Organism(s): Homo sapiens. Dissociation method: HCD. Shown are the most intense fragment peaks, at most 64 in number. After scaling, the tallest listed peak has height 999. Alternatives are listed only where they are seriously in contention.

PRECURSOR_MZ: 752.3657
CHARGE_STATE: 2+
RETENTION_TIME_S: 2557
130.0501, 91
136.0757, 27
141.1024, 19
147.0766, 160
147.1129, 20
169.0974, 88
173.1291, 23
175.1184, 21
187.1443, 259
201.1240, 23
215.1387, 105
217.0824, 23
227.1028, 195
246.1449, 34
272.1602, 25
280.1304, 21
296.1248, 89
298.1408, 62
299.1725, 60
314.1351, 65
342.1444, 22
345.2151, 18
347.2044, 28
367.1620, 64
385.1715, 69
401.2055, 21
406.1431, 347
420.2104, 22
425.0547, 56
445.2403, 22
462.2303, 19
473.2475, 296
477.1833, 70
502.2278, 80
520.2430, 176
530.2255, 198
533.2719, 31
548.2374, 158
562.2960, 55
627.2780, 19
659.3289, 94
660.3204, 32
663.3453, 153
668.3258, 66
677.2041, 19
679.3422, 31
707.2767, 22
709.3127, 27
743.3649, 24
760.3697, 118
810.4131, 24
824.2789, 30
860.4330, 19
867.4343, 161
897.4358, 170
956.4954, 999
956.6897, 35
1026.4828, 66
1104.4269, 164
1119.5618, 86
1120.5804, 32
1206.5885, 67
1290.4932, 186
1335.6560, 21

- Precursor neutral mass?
  First m/z − 1.00728, then × 2: 1502.717 Da.

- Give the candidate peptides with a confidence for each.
  APQ(+0.98)SYPVTWPGSGR
Assignment confidence: 99%

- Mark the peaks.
  * 136.0757 = imm Y
* 141.1024 = a2
* 169.0974 = b2
* 173.1291 = int. VT-CO
* 175.1184 = y1
* 201.1240 = int. VT
* 217.0824 = int. Q(+0.98)S
* 227.1028 = int. PQ(+0.98)
* 280.1304 = b3-H2O
* 296.1248 = int. PQ(+0.98)S-H2O
* 298.1408 = b3
* 314.1351 = int. PQ(+0.98)S
* 367.1620 = b4-H2O
* 385.1715 = b4
* 473.2475 = y5
* 520.2430 = a5
* 530.2255 = b5-H2O
* 548.2374 = b5
* 627.2780 = b6-H2O
* 659.3289 = y6
* 668.3258 = y12 2+
* 743.3649 = prec-H2O 2+
* 760.3697 = y7
* 956.4954 = y9
* 1119.5618 = y10
* 1206.5885 = y11
* 1335.6560 = y12

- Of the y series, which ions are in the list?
  y1, y5, y6, y7, y9, y10, y11 and y12.

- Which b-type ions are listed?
  b2, b3, b4 and b5.

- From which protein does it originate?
  Protein FAM163A (FAM163A, Q96GL9), residues 141 to 154.